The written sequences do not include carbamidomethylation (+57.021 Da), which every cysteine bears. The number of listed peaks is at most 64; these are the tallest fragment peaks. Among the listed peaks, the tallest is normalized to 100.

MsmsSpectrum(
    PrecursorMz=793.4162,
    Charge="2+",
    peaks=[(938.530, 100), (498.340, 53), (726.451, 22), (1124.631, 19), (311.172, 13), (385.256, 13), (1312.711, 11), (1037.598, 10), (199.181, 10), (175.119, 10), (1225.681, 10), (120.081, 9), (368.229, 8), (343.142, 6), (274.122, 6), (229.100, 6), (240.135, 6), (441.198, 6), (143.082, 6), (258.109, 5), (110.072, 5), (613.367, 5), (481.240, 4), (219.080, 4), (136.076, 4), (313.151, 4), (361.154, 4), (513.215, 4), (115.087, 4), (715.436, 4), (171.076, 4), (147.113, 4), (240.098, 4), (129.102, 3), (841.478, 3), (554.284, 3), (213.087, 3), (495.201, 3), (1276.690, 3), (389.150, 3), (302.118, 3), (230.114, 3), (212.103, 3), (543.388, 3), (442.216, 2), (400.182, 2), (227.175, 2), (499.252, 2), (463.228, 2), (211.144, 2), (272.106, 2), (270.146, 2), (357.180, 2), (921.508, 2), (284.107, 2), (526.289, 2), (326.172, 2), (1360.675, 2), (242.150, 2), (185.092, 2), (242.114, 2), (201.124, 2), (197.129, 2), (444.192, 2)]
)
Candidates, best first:
1) AAMSTSVPDIDLPLR	99%
Formula: C68H116N18O23S | Calculated monoisotopic mass: 1584.8181 Da | Precursor error: -0.2 ppm | Share of listed intensity explained: 69% | Bonds covered: 12 of 14 | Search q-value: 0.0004 | Protein: Uncharacterized protein LOC118268800 (LOC118268800, A0A9R0D3W8) | Residues: 55-69 | Residues the ladder does not order: P13-L14
Fragment annotation: 115.087: a2, 143.082: b2, 175.119: y1, 185.092: int PD-CO, 197.129: int VP, 211.144: int LP, 213.087: int PD, 219.080: int MS, 274.122: b3, 326.172: int PDI, 343.142: b4-H2O, 361.154: b4, 368.229: y3-NH3, 385.256: y3, 441.198: int PDID, 444.192: b5-H2O, 498.340: y4, 554.284: int PDIDL, 613.367: y5, 726.451: y6, 841.478: y7, 921.508: y8-NH3, 938.530: y8, 1037.598: y9, 1124.631: y10, 1225.681: y11, 1312.711: y12

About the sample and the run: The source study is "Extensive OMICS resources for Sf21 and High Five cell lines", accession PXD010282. Species listed for the study: Spodoptera frugiperda and Trichoplusia ni. Sample details: strain: Sf21; material: cells; extract: tryptic peptides, high pH reversed-phase prefractionated; method: MaxQuant Andromeda peak list, HCD FTMS. Digestion enzyme: trypsin. Where isotope peaks gave a fragment's charge, it was converted to its singly charged m/z.